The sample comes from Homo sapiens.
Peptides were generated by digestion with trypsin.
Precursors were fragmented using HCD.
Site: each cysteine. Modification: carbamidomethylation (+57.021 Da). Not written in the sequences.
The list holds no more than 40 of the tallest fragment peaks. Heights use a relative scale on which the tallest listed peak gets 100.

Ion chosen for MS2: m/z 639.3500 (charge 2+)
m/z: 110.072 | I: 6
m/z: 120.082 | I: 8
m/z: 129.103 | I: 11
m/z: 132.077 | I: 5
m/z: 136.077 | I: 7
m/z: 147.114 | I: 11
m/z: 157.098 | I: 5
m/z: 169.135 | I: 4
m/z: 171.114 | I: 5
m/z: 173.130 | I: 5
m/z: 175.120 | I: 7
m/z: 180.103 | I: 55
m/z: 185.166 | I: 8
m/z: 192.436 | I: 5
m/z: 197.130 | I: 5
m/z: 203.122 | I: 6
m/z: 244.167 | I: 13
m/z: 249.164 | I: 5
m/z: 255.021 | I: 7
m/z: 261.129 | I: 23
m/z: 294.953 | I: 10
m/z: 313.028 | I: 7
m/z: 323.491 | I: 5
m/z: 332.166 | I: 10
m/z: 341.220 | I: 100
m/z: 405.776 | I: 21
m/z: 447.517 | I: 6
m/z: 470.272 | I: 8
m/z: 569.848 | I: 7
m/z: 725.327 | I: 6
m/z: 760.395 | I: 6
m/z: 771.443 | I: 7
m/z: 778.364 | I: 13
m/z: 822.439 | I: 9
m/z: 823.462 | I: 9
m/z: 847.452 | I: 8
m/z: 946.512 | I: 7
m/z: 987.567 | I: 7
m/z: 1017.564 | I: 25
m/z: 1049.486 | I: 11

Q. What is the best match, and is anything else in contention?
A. LM[Oxidation]AVTEYIPPK - very high

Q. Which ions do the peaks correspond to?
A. 147.11 y1, 244.17 y2, 341.22 y3, 847.45 y7, 1017.56 y9, 261.13 b2, 332.17 b3, 129.10 y1-H2O, 197.13 b2-CH4SO, 760.40 b7-CH4SO, 171.11 int AV, 136.08 imm(Y)

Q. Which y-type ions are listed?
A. y1, y2, y3, y7 and y9.

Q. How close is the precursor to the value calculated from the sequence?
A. The expected m/z is 639.3441, making the error +9.2 ppm.

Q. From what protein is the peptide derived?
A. Large ribosomal subunit protein uL10m (MRPL10, Q7Z7H8), residues 47 to 57.